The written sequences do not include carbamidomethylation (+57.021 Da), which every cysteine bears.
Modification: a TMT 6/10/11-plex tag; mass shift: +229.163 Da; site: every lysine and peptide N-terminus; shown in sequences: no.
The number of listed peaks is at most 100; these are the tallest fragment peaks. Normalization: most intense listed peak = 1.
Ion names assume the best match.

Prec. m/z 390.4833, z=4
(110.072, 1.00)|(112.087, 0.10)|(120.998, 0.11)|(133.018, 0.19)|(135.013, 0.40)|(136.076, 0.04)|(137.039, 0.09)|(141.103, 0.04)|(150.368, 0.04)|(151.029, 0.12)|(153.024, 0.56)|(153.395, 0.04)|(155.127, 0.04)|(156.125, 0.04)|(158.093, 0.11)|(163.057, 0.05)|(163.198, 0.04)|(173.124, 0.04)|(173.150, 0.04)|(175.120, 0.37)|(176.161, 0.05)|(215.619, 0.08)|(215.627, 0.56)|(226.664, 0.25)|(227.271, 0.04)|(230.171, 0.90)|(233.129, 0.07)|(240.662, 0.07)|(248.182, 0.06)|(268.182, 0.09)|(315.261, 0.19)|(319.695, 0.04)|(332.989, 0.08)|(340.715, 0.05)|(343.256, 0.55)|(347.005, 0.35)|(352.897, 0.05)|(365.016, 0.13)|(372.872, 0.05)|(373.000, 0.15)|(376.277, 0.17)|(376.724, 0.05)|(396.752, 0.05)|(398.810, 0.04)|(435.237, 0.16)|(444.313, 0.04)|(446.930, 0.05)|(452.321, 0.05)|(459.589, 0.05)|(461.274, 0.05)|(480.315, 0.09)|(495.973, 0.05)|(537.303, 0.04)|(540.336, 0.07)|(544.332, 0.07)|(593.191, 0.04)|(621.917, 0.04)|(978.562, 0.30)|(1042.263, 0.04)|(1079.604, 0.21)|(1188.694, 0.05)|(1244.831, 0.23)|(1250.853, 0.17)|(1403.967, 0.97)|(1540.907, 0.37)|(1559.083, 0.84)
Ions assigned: 175.12 -> y1 +R, 435.24 -> y3 +PY, 396.75 -> y4^2+ +K, 461.27 -> y5^2+ +E, 978.56 -> y6 +G, 1079.60 -> y7 +T, 343.26 -> b1 +I, 480.32 -> b2 +H, 240.66 -> b2^2+, 319.70 -> b4^2+ +TG, 158.09 -> y1-NH3, 315.26 -> a1, 452.32 -> a2, 544.33 -> internal GEK, 110.07 -> imm H, 112.09 -> imm R-NH3, 136.08 -> imm Y, 230.17 -> cleaved tag
Peptide candidates: {"IHTGEKPYR": 0.50, "LHTGEKPYR": 0.50}
I/L variants: identical fragment masses.
Observed mass: 1557.904 Da

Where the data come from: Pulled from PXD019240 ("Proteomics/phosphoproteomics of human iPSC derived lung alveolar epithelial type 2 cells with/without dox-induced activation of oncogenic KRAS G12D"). Derived from Homo sapiens. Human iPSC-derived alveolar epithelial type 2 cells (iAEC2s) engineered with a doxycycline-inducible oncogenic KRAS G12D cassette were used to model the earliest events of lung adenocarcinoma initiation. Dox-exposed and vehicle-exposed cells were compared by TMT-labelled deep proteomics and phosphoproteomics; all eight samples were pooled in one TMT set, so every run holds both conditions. The sample: strain: iPSC line with NKX2-1 GFP and SFTPC tdTomato reporters; material: iPSC-derived alveolar epithelial type 2 cells; genotype: doxycycline-inducible KRAS G12D in AAVS1; extract: whole proteome; tmt mix: doxycycline vs vehicle. The peptides result from digestion with trypsin. The experiment used Q Exactive HF-X as its mass spectrometer. Where isotope peaks gave a fragment's charge, it was converted to its singly charged m/z.